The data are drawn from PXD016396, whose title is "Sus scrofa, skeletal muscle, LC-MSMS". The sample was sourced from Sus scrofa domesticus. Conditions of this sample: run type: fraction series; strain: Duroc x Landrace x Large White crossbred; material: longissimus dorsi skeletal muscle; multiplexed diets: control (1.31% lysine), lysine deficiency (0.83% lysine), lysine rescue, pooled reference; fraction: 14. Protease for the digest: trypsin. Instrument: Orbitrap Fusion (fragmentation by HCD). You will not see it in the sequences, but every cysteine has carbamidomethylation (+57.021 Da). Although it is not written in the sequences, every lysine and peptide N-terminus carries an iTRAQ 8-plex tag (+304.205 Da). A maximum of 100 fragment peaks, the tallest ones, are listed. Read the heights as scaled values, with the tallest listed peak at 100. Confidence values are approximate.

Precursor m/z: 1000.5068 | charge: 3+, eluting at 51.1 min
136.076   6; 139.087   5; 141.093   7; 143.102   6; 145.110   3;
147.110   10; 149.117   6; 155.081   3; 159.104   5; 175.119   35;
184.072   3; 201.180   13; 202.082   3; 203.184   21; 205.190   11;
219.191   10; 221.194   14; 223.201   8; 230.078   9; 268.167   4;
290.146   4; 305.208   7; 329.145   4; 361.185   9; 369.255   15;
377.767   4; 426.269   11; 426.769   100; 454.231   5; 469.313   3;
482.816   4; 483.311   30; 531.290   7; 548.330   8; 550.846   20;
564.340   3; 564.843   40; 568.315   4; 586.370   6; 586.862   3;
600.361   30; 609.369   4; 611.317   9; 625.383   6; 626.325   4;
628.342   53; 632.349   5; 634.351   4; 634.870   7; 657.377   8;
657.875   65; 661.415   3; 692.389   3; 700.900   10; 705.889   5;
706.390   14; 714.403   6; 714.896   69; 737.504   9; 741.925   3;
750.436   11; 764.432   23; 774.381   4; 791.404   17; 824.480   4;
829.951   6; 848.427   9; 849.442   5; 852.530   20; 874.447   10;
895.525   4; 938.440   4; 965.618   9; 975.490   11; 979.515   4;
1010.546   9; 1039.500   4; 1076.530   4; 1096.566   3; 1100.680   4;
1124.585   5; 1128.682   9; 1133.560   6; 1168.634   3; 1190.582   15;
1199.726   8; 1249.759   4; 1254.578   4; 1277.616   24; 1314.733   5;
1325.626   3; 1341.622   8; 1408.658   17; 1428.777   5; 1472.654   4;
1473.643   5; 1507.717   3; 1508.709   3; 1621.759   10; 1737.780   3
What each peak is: y1 +R 175.12, y2 +D 290.15, y3 +A 361.19, y5 +GI 531.29, y6 +P 628.34, y7 +Y 791.40, y8 +M[+15.9949] 938.44, y9 +T 1039.50, y12 +GGT 1254.58, y13 +S 1341.62, y14 +M 1472.65, b1 +K 737.50, b1^2+ 369.26, b2 +D 852.53, b2^2+ 426.77, b3 +L 965.62, b3^2+ 483.31, b4 +Y 1128.68, b4^2+ 564.84, b5 +A 1199.73, b5^2+ 600.36, b6 +N[+0.9840] 1314.73, b6^2+ 657.88, b7 +N 1428.78, b7^2+ 714.90, b8^2+ +V 764.43, b9^2+ +M 829.95, y6-NH3 611.32, y7-NH3 774.38, y9-CH4SO 975.49, y10-CH4SO 1076.53, y11-CH4SO 1133.56, y12-CH4SO 1190.58, y15-CH4SO 1507.72, y16-CH4SO 1621.76, b7-H2O^2+ 705.89, b7-NH3^2+ 706.39, b15-NH3^2+ 1096.57, a4 1100.68, int PG 155.08, int SGG-H2O 184.07, int SGG 202.08, int N[+0.9840]N 230.08, int N[+0.9840]NV 329.15, int PGIAD 454.23, Y immonium 136.08, y15-CH4SO isotope 1508.71
First choice: KDLYAN[+0.9840]NVMSGGTTM[+15.9949]YPGIADR (high, 95%)
Mods: deamidation on N6 and oxidation on M15
Molecular formula: C115[13C]14H207N33[15N]2O42S2
Precursor error: -0.1 ppm
Share of listed intensity explained: 65%
Cleavages seen: 18 of 21
Residues whose order the peaks leave open: G11-T13, G18-I19